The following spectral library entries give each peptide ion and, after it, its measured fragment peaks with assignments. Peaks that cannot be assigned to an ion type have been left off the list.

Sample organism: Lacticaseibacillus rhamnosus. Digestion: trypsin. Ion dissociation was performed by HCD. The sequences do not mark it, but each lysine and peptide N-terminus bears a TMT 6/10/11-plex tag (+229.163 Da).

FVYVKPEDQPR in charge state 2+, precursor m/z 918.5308
• 230.1704 → 70 <cleaved tag>
• 272.1715 → 17 <y2+>
• 377.2379 → 35 <b1+>
• 400.2292 → 100 <y3+>
• 476.3070 → 27 <b2+>
• 515.2551 → 26 <y4+>
• 639.3757 → 20 <b3+>
• 738.4424 → 22 <b4+>
• 741.3558 → 27 <y6+>
• 910.0153 → 22 <precursor-NH3++>
• 1095.6973 → 27 <b5+>
• 1197.6814 → 19 <y8+>
• 1436.8152 → 49 <b8+>
• 1459.8210 → 25 <y10+>
Reliability: near certain

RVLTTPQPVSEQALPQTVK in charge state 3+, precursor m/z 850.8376
• 112.0870 → 8 <imm. R-NH3>
• 230.1706 → 6 <cleaved tag>
• 345.1414 → 4 <int. SEQ>
• 376.2757 → 19 <y1+>
• 401.2552 → 17 <y5++>
• 475.3440 → 11 <y2+>
• 513.3187 → 17 <b7++>
• 561.8429 → 10 <b8++>
• 576.3917 → 26 <y3+>
• 611.3789 → 19 <b9++>
• 654.8972 → 5 <b10++>
• 655.4013 → 6 <b10++ isotope>
• 704.4465 → 8 <y4+>
• 710.9097 → 7 <b11-NH3++>
• 719.4177 → 16 <b11++>
• 783.4418 → 34 <b12++>
• 800.5173 → 5 <b5+>
• 801.5031 → 100 <y5+>
• 809.9559 → 5 <b13-H2O++>
• 818.9639 → 64 <b13++>
• 875.5092 → 14 <b14++>
• 914.5891 → 10 <y6+>
• 985.6179 → 7 <y7+>
• 997.6372 → 6 <a7+>
• 1025.6315 → 14 <b7+>
• 1329.7573 → 5 <y10+>
• 1751.0066 → 6 <y14+>
Reliability: near certain

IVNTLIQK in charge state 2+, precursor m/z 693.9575
• 230.1703 → 100 <cleaved tag>
• 315.2596 → 24 <a1+>
• 343.2542 → 57 <b1+>
• 376.2758 → 37 <y1+>
• 428.2517 → 8 <int. VNTL>
• 442.3220 → 26 <b2+>
• 504.3344 → 31 <y2+>
• 556.3701 → 9 <b3+>
• 617.4211 → 23 <y3+>
• 629.4158 → 7 <a4+>
• 657.4141 → 12 <b4+>
• 685.4513 → 25 <precursor-NH3++>
• 730.5050 → 15 <y4+>
• 770.4946 → 25 <b5+>
• 831.5568 → 8 <y5+>
• 883.5860 → 17 <b6+>
• 945.5916 → 33 <y6+>
• 1011.6403 → 10 <b7+>
• 1027.6371 → 21 <y7-NH3+>
• 1044.6719 → 34 <y7+>
Reliability: near certain